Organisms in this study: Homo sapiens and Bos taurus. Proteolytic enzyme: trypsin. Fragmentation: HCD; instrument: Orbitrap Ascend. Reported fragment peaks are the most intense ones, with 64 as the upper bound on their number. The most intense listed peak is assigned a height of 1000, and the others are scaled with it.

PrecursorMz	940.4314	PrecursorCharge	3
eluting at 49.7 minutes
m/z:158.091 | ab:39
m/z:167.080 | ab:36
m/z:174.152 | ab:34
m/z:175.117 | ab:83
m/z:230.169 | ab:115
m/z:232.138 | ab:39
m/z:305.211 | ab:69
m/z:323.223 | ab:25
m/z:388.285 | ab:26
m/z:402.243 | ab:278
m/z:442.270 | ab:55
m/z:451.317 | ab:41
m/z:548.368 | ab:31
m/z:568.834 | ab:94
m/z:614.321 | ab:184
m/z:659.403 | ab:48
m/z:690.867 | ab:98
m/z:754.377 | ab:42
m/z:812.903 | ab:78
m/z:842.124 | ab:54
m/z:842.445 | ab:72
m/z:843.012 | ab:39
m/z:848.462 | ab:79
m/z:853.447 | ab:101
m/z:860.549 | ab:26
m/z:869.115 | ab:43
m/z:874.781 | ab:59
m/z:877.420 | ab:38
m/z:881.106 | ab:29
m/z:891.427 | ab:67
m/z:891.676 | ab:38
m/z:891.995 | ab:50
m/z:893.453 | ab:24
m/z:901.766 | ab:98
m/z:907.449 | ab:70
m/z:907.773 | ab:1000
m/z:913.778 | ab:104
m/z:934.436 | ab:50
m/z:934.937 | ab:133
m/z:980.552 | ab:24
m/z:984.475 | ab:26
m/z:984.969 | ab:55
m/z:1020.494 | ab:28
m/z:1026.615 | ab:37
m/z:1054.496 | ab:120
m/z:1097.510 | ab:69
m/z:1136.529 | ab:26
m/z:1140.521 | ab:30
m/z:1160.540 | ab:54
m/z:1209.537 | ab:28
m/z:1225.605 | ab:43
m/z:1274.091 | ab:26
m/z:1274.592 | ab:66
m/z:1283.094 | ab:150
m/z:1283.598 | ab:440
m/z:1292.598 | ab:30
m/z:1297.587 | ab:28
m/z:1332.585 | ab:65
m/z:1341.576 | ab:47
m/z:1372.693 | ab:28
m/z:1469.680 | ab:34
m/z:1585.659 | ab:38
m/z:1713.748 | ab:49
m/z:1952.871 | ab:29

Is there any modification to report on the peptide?
Yes, list a TMTpro tag on the N-terminus, a TMTpro tag on K3 and phosphorylation on S13.

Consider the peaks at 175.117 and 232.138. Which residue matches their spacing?
A difference of 57.021 is observed; it matches glycine (G), residue mass 57.021.

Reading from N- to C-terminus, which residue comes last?
Arginine, written R.

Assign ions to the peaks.
175.117 (y(1)), 232.138 (y(2)), 402.243 (y(4)), 614.321 (y(6)), 442.270 (b(1)), 568.834 (b(4)^2+), 690.867 (b(6)^2+), 812.903 (b(8)^2+), 877.420 (b(9)^2+), 934.937 (b(10)^2+), 984.475 (b(11)^2+), 158.091 (y(1)-NH3), 754.377 (y(8)-H3PO4), 853.447 (y(9)-H3PO4), 1097.510 (y(11)-H3PO4), 1341.576 (y(13)-H3PO4), 1585.659 (y(15)-H3PO4), 1140.521 (y(18)-H3PO4^2+), 1054.496 (b(13)-H3PO4^2+), 1160.540 (b(15)-H3PO4^2+), 1274.091 (b(18)-H3PO4^2+), 907.773 (precursor-H3PO4^3+), 934.436 (precursor-H2O^3+), 305.211 (tag ion), 984.969 (b(11)^2+ isotope), 1274.592 (b(18)-H3PO4^2+ isotope)

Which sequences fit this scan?
(+304.21)-HFK(+304.21)DEDEDEDVAS(+79.97)PDGLGR
Probability correct: 0.99

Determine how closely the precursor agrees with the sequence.
With a calculated m/z of 940.4387, the error comes to -7.8 ppm.

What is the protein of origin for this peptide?
Zinc finger and BTB domain-containing protein 7A (ZBTB7A, O95365, Homo sapiens), residues 537 to 555.

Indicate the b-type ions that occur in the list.
b1, b4, b6, b8, b9, b10 and b11.

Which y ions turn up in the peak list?
y1, y2, y4 and y6.